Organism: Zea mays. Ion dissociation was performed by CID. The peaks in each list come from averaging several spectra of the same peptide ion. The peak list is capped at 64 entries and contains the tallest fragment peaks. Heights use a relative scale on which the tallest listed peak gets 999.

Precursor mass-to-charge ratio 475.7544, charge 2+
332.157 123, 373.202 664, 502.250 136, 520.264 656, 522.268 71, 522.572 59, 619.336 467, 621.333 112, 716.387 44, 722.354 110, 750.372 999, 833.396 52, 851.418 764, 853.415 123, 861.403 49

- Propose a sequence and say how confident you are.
  VTMVFPEK (99%)

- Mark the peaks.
  373.202 y3; 520.264 y4; 619.336 y5; 750.372 y6; 851.418 y7; 332.157 b3; 502.250 y4-H2O